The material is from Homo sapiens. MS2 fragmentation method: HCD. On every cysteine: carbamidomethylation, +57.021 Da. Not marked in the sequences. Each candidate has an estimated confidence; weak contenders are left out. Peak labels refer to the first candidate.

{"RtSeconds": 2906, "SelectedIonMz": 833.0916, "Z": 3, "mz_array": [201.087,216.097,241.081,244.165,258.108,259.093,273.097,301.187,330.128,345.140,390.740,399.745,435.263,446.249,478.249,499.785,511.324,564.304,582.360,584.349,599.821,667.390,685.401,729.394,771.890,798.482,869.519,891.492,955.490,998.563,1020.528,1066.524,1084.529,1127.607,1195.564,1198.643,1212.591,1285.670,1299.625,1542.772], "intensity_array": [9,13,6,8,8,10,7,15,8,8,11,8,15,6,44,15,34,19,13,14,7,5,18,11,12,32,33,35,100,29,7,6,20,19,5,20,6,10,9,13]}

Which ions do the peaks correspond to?
244.165 (y2), 301.187 (y3), 511.324 (y5), 582.360 (y6), 729.394 (y7), 955.490 (y9), 478.249 (y9(2+)), 1084.529 (y10), 1212.591 (y11), 1299.625 (y12), 584.349 (b5), 685.401 (b6), 798.482 (b7), 399.745 (b7(2+)), 869.519 (b8), 435.263 (b8(2+)), 998.563 (b9), 499.785 (b9(2+)), 1127.607 (b10), 564.304 (b10(2+)), 1198.643 (b11), 599.821 (b11(2+)), 1285.670 (b12), 1542.772 (b14), 771.890 (b14(2+)), 891.492 (y9-CH4SO), 446.249 (y9-CH4SO(2+)), 1020.528 (y10-CH4SO), 1066.524 (y10-H2O), 1195.564 (y11-NH3), 667.390 (b6-H2O), 390.740 (b7-H2O(2+)), 201.087 (int AE), 216.097 (int SQ), 241.081 (int EE-H2O), 258.108 (int QE), 259.093 (int EE), 330.128 (int AEE), 345.140 (int SQE)

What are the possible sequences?
RNVTLTLAEEASQEPEM[Oxidation]APLGPK (very high)

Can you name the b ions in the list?
b5, b6, b7, b8, b9, b10, b11, b12 and b14.

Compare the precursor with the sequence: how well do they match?
Compared with the calculated m/z (833.0916), the error amounts to 0.0 ppm.

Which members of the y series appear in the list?
y2, y3, y5, y6, y7, y9, y10, y11 and y12.

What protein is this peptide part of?
Amyloid beta precursor protein binding family B member 1 (APBB1, O00213), residues 89 to 111.